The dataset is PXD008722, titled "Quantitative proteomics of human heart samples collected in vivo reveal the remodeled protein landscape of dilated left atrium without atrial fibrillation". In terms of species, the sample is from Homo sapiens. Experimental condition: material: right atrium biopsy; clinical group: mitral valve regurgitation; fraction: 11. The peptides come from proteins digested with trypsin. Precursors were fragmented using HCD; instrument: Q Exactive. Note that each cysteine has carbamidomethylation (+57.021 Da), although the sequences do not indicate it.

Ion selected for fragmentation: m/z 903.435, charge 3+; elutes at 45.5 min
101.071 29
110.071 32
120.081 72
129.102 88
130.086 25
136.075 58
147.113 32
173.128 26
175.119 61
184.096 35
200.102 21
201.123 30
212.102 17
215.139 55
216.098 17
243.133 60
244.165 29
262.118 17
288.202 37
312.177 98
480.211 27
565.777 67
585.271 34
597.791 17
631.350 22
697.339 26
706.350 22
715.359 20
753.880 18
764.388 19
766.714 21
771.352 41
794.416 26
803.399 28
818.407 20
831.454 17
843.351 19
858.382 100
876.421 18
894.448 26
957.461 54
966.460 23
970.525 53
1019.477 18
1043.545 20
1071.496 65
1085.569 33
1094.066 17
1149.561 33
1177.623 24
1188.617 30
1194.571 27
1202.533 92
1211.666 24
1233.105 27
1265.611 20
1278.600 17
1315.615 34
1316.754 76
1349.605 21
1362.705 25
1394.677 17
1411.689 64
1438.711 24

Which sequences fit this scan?
FNQKGEVYK[Succinyl]AQIMNVSWSADHR
Confidence in the match: high

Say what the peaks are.
101.07 -> immonium Q, 110.07 -> immonium H, 120.08 -> immonium F, 136.08 -> immonium Y, 175.12 -> y1, 200.10 -> internal-AQ, 262.12 -> b2, 312.18 -> y2, 585.27 -> y5, 597.79 -> b9 2+, 697.34 -> b11 2+, 753.88 -> b12 2+, 771.35 -> y6, 803.40 -> b7, 858.38 -> y7, 876.42 -> b14 2+, 966.46 -> b8, 1071.50 -> y9, 1194.57 -> b9, 1202.53 -> y10, 1265.61 -> b10, 1315.62 -> y11

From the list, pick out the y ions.
y1, y2, y5, y6, y7, y9, y10 and y11.

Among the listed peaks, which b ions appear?
b2, b7, b8, b9, b10, b11, b12 and b14.

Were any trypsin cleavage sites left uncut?
1, located after K4.

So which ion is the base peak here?
m/z 858.382: y7, the last 7 residues (SWSADHR), charge 1+.